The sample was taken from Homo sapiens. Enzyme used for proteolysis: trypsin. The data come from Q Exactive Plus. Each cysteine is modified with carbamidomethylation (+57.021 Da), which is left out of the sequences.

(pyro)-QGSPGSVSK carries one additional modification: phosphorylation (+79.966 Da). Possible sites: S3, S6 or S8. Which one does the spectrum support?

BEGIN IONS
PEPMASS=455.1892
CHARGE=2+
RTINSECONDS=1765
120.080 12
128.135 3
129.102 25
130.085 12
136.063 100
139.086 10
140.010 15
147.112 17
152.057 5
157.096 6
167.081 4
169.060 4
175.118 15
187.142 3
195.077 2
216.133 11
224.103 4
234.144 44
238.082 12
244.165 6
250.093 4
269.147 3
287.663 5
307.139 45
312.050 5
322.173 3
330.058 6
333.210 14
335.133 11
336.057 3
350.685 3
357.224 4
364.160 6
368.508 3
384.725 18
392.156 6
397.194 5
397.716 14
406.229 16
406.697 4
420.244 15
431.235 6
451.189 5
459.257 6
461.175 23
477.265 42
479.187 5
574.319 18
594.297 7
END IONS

The site that agrees with y4+ at 420.244, y5+ at 477.265 and y6+ at 574.319 is S3 and not S6. Take y2+ at 234.144, y5+ at 477.265 and y6+ at 574.319: this evidence fits S3 and not S8. The modification resides on S3; written in full, (pyro)-QGS(ph)PGSVSK.

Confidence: very high
Fragment assignments: y1-H2O+ (129.10); y1-NH3+ (130.09); y1+ (147.11); b2+ (169.06); y2-H2O+ (216.13); y2+ (234.14); b3-H3PO4+ (238.08); y6++ (287.66); y7-H3PO4++ (322.17); y3+ (333.21); b4-H3PO4+ (335.13); b3+ (336.06); y8-H3PO4++ (350.69); b5-H3PO4+ (392.16); y4+ (420.24); y5-H2O+ (459.26); y5+ (477.27); b6-H3PO4+ (479.19); y6+ (574.32)